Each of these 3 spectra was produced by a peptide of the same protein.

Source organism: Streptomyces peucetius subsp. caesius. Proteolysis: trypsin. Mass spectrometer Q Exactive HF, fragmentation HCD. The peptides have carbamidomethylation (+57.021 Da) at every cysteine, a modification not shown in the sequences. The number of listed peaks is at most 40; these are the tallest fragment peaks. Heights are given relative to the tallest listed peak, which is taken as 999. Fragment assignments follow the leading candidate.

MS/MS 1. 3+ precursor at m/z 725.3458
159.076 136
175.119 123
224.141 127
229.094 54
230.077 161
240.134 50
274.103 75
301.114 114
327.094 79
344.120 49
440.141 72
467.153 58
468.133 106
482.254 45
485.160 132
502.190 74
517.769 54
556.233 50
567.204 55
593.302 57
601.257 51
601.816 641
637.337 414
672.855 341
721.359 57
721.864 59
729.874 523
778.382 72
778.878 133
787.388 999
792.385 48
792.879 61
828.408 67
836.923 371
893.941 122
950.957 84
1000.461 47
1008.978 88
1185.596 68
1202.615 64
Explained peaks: 175.119 y1, 482.254 y10^2, 517.769 y11^2, 1202.615 y13, 601.816 y13^2, 637.337 y14^2, 672.855 y15^2, 729.874 y16^2, 787.388 y17^2, 836.923 y18^2, 893.941 y19^2, 950.957 y20^2, 159.076 b2, 274.103 b3, 502.190 b5, 601.257 b6, 1000.461 b22^2, 1185.596 y13-NH3, 593.302 y13-NH3^2, 721.359 y16-NH3^2, 778.382 y17-H2O^2, 778.878 y17-NH3^2, 828.408 y18-NH3^2, 485.160 b5-NH3, 229.094 int(NN), 230.077 int(DN), 240.134 int(AAP), 301.114 int(ADN), 344.120 int(DNN), 721.864 y16-NH3^2 13C
ID: SADNNVDNAAPAAGAASGTTSRR
Conf.: high

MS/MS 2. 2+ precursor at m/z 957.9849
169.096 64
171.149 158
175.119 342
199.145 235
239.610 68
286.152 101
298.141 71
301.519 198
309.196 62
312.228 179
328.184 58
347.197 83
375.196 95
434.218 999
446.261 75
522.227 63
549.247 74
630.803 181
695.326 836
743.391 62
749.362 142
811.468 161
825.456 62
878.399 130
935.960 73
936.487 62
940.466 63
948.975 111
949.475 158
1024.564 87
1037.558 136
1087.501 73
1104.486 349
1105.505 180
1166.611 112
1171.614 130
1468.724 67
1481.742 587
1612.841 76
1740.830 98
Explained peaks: 175.119 y1, 434.218 y3, 549.247 y4, 749.362 y6, 878.399 y7, 1104.486 y9, 630.803 y10^2, 695.326 y11^2, 199.145 b2, 312.228 b3, 811.468 b7, 1037.558 b9, 1166.611 b10, 1481.742 b13, 1740.830 b15, 286.152 y2-NH3, 171.149 a2, 948.975 prec-H2O^2, 949.475 prec-NH3^2
ID: VVLVDERPEEVTDMQR
Conf.: high

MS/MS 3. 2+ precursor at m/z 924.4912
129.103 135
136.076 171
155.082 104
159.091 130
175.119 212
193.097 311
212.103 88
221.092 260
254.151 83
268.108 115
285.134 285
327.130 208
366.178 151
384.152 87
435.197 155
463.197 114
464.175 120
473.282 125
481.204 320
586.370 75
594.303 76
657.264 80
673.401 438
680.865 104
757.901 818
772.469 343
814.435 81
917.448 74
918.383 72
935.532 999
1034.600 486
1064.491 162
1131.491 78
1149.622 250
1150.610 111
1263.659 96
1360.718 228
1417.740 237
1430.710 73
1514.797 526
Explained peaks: 175.119 y1, 473.282 y4, 586.370 y5, 673.401 y6, 772.469 y7, 935.532 y8, 1034.600 y9, 1149.622 y10, 1263.659 y11, 1360.718 y12, 680.865 y12^2, 1417.740 y13, 1514.797 y14, 757.901 y14^2, 814.435 y15^2, 221.092 b2, 193.097 a2, 155.082 int(PG), 212.103 int(PN), 327.130 int(PND), 366.178 int(PGPN), 384.152 int(GPND), 481.204 int(PGPND), 136.076 imm(Y)
ID: GYLPGPNDVYVSLAQVR
Conf.: high

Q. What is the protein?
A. Transcription termination factor Rho (rho, A0ABY6IBZ3).

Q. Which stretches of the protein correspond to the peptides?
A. SADNNVDNAAPAAGAASGTTSRR (11-33), GYLPGPNDVYVSLAQVR (329-345), VVLVDERPEEVTDMQR (464-479).

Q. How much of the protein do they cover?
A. 56 of its 686 residues (8%).